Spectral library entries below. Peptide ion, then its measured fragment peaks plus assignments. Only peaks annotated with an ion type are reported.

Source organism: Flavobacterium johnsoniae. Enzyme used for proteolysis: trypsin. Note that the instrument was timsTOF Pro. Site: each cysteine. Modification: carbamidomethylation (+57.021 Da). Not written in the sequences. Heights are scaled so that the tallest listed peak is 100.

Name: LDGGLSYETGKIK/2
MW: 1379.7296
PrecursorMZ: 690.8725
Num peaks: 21
230.0745 5 internal-DGG
260.1956 5 y2
315.1675 6 a4
325.1463 5 b4-H2O
343.1587 10 b4
456.2505 4 b5
519.7993 6 y9^2+
543.2817 8 b6
546.3685 8 y5
576.8118 13 y11^2+
675.3932 7 y6
681.8669 21 parent-H2O^2+
682.3594 4 parent-NH3^2+
835.3810 3 b8
838.4691 17 y7
925.5011 42 y8
1103.5568 7 b11-H2O
1121.5251 1 b11
1152.6229 9 y11
1267.6517 24 y12
1380.7334 100 parent
Match probability: 0.99

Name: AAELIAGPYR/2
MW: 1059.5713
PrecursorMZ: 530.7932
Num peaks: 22
244.1254 1 a3
272.1229 13 b3
314.1698 3 internal-AEL
385.2076 16 b4
389.1782 1 internal-AGPY
418.2045 3 y3-NH3
427.2527 2 internal-AELI
435.2336 8 y3
470.2965 4 a5
475.2298 3 y4-NH3
492.2557 48 y4
498.2913 7 b5
541.3323 2 a6
546.2645 4 y5-NH3
563.2925 100 y5
569.3259 2 b6
626.3479 1 b7
676.3760 73 y6
789.4590 27 y7
900.4902 2 y8-H2O
918.5051 11 y8
989.5455 1 y9
Match probability: 0.99